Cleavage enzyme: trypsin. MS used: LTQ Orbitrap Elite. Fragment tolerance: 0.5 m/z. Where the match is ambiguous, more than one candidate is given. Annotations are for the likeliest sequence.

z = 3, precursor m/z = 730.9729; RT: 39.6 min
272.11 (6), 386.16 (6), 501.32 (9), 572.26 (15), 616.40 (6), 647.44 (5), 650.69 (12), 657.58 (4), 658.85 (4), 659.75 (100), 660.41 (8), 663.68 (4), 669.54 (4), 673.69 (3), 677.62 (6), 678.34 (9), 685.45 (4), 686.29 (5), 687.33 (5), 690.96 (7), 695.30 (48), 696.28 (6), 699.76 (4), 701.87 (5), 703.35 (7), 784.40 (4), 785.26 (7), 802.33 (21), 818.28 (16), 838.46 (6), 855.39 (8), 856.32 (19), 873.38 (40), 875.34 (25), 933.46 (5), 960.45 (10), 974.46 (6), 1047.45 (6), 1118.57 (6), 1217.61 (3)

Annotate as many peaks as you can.
272.11 (y2+ +PR); 386.16 (y3+ +N); 501.32 (y4+ +D); 572.26 (y5+ +A); 818.28 (y7+ +DM); 875.34 (y8+ +G); 974.46 (y9+ +V); 659.75 (y12++ +PSC(cam)); 695.30 (y13++ +A); 802.33 (b7+); 873.38 (b8+ +A); 1217.61 (b11+ +PSC(cam)); 658.85 (b12++ +V); 687.33 (b13++ +G); 960.45 (b18++); 784.40 (b7-H2O+); 785.26 (b7-NH3+); 855.39 (b8-H2O+); 856.32 (b8-NH3+); 678.34 (b13-H2O++)

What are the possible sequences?
  NQEDSEVAPSC(cam)VGDMADNPR (confidence 0.99)

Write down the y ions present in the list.
y2, y3, y4, y5, y7, y8, y9, y12 and y13.

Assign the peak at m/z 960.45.
m/z 960.45 is labelled b18++, which refers to the first 18 residues (NQEDSEVAPSCVGDMADN), charge 2+.

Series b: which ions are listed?
b7, b8, b11, b12, b13 and b18.

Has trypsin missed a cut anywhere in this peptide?
No site was missed.